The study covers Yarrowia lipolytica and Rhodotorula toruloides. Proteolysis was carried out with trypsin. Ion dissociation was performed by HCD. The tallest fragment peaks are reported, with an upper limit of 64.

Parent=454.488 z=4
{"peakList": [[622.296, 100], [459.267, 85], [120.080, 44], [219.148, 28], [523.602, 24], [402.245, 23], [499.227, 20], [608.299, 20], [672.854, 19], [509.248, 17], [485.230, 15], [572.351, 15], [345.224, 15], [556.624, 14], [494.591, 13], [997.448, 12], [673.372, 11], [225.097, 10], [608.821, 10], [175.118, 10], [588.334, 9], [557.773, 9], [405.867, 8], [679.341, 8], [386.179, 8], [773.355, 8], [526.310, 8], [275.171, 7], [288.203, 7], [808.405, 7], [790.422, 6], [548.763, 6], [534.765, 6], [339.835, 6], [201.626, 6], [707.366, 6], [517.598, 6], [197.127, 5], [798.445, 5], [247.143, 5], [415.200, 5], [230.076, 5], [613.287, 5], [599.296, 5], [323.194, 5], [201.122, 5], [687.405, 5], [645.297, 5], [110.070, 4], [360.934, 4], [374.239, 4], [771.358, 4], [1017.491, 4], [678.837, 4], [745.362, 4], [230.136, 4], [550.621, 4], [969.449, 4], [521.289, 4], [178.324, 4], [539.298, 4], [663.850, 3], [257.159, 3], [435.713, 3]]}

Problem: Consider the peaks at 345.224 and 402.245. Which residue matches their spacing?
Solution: gap=57.021; residue=glycine (G); residue mass=57.021

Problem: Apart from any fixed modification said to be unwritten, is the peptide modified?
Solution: Nope.

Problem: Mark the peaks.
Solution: 175.12 y1, 288.20 y2, 345.22 y3, 402.25 y4, 201.63 y4²⁺, 459.27 y5, 230.14 y5²⁺, 572.35 y6, 798.45 y8, 608.82 y11²⁺, 672.85 y12²⁺, 494.59 y13³⁺, 523.60 y14³⁺, 556.62 y15³⁺, 247.14 b2, 599.30 b5, 1017.49 b8, 509.25 b8²⁺, 339.84 b8³⁺, 557.77 b9²⁺, 622.30 b10²⁺, 415.20 b10³⁺, 678.84 b11²⁺, 663.85 y12-H2O²⁺, 548.76 b9-H2O²⁺, 613.29 b10-H2O²⁺, 219.15 a2, 225.10 int SH, 110.07 immonium H, 120.08 immonium F

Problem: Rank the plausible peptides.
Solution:
- FVSHQFRDPELGGGLR: 0.99

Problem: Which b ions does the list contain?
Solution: b2, b5, b8, b9, b10 and b11.